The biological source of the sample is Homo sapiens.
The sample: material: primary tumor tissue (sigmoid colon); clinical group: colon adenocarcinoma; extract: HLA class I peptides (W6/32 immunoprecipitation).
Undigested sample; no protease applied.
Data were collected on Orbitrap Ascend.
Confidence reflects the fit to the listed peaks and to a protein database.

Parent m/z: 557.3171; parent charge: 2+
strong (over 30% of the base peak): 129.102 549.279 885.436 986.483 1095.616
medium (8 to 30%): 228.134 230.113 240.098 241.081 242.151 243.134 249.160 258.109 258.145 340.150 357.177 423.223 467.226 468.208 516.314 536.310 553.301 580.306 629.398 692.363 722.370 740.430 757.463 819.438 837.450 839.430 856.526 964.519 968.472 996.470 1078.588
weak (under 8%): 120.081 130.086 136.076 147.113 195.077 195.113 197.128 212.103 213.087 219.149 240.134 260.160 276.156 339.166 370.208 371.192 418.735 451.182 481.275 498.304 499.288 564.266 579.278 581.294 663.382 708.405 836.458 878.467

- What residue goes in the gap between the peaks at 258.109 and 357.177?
  A gap of 99.068 fits valine (V), residue mass 99.068.

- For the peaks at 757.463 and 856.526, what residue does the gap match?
  For a gap of 99.063, the match is valine (V), with residue mass 99.068.

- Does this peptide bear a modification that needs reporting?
  No, none.

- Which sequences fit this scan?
  1. QEVQLKQQL, 99%

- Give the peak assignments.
  516.31 [y4+], 629.40 [y5+], 856.53 [y7+], 240.10 [b2-H2O+], 964.52 [b8-H2O+], 467.23 [b4-H2O+], 258.11 [b2+], 468.21 [b4-NH3+], 740.43 [y6-NH3+], 580.31 [b5-H2O+], 357.18 [b3+], 340.15 [b3-NH3+], 757.46 [y6+], 230.11 [a2+], 242.15 [y2-H2O+], 837.45 [b7-NH3+], 243.13 [y2-NH3+], 241.08 [b2-NH3+], 708.41 [b6-H2O+], 581.29 [b5-NH3+], 339.17 [b3-H2O+], 498.30 [y4-H2O+], 371.19 [y3-NH3+], 370.21 [y3-H2O+], 499.29 [y4-NH3+], 836.46 [b7-H2O+], 260.16 [y2+], 418.74 [b7-H2O++]
Further peaks fit a co-eluting peptide: KTYGEIFEK, 2+, precursor 557.79. Ions: 147.11 [y1+], 276.16 [y2+], 423.22 [y3+], 536.31 [y4+], 579.28 [b5+], 692.36 [b6+], 722.37 [y6+], 839.43 [b7+], 885.44 [y7+], 968.47 [b8+], 986.48 [y8+]